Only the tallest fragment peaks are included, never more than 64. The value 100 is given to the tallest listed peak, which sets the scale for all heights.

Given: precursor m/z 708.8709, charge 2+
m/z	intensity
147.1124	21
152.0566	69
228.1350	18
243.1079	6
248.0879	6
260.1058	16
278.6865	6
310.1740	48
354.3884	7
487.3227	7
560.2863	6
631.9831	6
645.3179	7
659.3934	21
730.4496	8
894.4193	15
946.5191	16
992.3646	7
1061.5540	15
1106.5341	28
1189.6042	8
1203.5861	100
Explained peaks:
m/z 147.1124: y1 +K
m/z 487.3227: y5
m/z 730.4496: y8 +ATA
m/z 946.5191: y10 +SQ(deam)
m/z 1061.5540: y11 +D
m/z 1189.6042: y12 +Q
m/z 228.1350: b2 +LN
Best match: LNQDSQ(deam)ATAGGILK (probable, 85%)
Calculated mass: 1415.7256 Da

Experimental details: The sample material stems from Caenorhabditis elegans. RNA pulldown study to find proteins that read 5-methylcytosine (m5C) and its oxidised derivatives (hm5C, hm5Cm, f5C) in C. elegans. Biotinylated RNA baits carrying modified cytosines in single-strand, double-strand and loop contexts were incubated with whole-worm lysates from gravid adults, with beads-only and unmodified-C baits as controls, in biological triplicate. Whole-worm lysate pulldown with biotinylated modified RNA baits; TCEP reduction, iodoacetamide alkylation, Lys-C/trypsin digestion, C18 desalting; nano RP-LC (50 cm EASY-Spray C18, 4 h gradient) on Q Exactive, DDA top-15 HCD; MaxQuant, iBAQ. Experimental condition: material: whole worm lysate, RNA bait pulldown; time: gravid adult; medium: NGM plates with E. coli HB101. The proteins had been digested by trypsin. Data were collected on Q Exactive. Multiply charged fragments may be listed at their singly charged m/z, since the data were charge-deconvoluted.